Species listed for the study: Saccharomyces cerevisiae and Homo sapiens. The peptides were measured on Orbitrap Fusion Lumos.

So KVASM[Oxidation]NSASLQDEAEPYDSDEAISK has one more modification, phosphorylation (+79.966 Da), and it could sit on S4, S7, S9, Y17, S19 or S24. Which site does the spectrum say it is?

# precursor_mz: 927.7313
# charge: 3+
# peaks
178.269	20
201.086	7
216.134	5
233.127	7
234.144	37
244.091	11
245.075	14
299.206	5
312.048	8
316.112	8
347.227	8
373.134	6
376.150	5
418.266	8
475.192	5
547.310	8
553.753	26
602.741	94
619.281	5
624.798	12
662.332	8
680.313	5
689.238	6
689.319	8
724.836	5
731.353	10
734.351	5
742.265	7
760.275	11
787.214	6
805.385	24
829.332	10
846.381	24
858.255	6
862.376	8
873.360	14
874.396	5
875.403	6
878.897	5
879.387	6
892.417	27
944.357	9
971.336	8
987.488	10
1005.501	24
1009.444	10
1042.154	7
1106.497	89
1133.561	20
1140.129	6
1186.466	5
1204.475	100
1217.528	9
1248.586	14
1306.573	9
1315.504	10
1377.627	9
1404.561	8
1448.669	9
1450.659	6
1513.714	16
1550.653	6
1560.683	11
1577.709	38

The site is S19: KVASM[Oxidation]NSASLQDEAEPYDS[Phospho]DEAISK. Checked against y(7) at 829.332 and y(8) at 944.357: S19 fits, no fit for Y17. When tested against y(2) at 234.144, y(5) at 547.310 and y(6) at 662.332, the placement at S19 holds and the placement at S24 does not. Ion(s) y(10)++ at 602.741, y(10) at 1204.475 and b(15) at 1577.709: match for S19, no match for S9.

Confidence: confident, 99%
Assignments:
| m/z | ion |
|---|---|
| 201.09 | EA internal |
| 216.13 | y(2)-H2O |
| 234.14 | y(2) |
| 244.09 | QD internal |
| 245.08 | DE internal |
| 299.21 | b(3) |
| 316.11 | DEA internal |
| 347.23 | y(3) |
| 373.13 | QDE internal |
| 376.15 | PYD internal |
| 418.27 | y(4) |
| 547.31 | y(5) |
| 553.75 | y(10)-H3PO4++ |
| 602.74 | y(10)++ |
| 624.80 | b(12)++ |
| 662.33 | y(6) |
| 680.31 | b(13)-H2O++ |
| 689.32 | b(13)++ |
| 724.84 | b(14)++ |
| 731.35 | y(7)-H3PO4 |
| 734.35 | b(7) |
| 787.21 | PYDS[Phospho]DE internal |
| 805.39 | b(8) |
| 829.33 | y(7) |
| 846.38 | y(8)-H3PO4 |
| 892.42 | b(9) |
| 944.36 | y(8) |
| 987.49 | b(10)-H2O |
| 1005.50 | b(10) |
| 1009.44 | y(9)-H3PO4 |
| 1106.50 | y(10)-H3PO4 |
| 1133.56 | b(11) |
| 1186.47 | y(10)-H2O |
| 1204.48 | y(10) |
| 1248.59 | b(12) |
| 1306.57 | y(12)-H3PO4 |
| 1315.50 | y(11)-H2O |
| 1377.63 | b(13) |
| 1404.56 | y(12) |
| 1448.67 | b(14) |
| 1513.71 | b(15)-CH4SO |
| 1550.65 | y(14)-H3PO4 |
| 1560.68 | b(15)-NH3 |
| 1577.71 | b(15) |